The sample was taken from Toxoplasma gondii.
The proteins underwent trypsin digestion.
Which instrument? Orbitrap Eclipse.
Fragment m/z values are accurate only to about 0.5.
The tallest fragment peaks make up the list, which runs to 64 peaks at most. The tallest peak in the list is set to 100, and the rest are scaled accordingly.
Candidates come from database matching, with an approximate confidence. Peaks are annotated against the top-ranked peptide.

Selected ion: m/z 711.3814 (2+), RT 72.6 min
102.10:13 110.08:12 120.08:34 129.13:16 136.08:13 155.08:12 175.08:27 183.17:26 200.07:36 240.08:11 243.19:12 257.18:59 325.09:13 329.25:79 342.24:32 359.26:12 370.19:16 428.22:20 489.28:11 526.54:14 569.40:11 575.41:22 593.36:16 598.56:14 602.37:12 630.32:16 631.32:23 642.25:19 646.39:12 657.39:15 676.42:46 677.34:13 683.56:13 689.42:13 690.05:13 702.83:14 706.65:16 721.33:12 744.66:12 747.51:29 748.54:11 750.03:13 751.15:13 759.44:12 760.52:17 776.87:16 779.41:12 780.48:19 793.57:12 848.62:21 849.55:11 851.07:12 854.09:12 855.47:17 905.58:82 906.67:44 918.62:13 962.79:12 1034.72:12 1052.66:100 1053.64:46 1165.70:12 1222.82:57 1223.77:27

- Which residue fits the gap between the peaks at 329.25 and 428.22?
  A gap of 98.97 fits valine (V), residue mass 99.07.

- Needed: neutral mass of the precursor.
  A neutral mass of 1420.748 Da follows from (m/z − 1.00728) × 2.

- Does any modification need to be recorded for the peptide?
  Modifications to report: none.

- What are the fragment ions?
  175.08 y1 +R, 329.25 y3 +PG, 428.22 y4 +V, 575.41 y5 +F, 676.42 y6 +T, 747.51 y7 +A, 848.62 y8 +T, 905.58 y9 +G, 1052.66 y10 +F, 1165.70 y11 +L, 1222.82 y12 +G, 200.07 b2 +AQ, 257.18 b3 +G, 370.19 b4 +L, 183.17 b2-NH3, 240.08 b3-NH3, 657.39 b7-H2O, 342.24 a4, 489.28 a5, 120.08 F immonium, 677.34 y6 M+1, 748.54 y7 M+1, 849.55 y8 M+1, 906.67 y9 M+1, 1053.64 y10 M+1, 1223.77 y12 M+1

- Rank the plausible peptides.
  1. AQGLFGTATFVPGR	very high, 99%